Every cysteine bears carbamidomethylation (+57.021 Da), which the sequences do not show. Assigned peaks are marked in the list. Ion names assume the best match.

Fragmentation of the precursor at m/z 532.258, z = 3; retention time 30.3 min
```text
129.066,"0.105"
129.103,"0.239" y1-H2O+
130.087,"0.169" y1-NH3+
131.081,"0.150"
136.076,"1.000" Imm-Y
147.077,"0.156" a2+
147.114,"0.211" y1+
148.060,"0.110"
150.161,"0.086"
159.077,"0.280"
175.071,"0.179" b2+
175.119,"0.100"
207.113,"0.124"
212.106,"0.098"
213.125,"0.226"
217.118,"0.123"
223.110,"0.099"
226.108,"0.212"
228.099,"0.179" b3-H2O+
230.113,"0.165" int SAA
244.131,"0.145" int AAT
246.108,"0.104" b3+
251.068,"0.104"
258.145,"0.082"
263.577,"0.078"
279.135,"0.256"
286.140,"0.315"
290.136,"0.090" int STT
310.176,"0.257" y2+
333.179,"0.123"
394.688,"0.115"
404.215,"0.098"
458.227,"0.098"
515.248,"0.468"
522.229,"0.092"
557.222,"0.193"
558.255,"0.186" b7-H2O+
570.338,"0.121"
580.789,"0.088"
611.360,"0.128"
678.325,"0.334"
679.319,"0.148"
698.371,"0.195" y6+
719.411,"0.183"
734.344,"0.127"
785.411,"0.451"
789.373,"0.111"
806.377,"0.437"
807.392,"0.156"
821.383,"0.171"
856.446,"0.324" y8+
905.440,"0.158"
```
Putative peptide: SSAATGTYASSTTVYK
Confidence in the match: good
Could also be: none close
Modifications: none
Chemical formula: C68H107N17O27
Intensity explained: 36%
Cleavages seen: 6 of 15
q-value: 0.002
Specificity: one end was not made by the enzyme

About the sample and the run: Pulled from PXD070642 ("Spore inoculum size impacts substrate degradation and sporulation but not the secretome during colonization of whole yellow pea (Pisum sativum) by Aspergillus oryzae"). Species in the dataset: Lathyrus oleraceus and Aspergillus oryzae RIB40. Recorded for this sample: material: aqueous extract of colonized pea; time: 7 days; medium: whole yellow pea (solid-state fermentation). The peptides come from proteins digested with trypsin. Spectrometer: Orbitrap Exploris 480.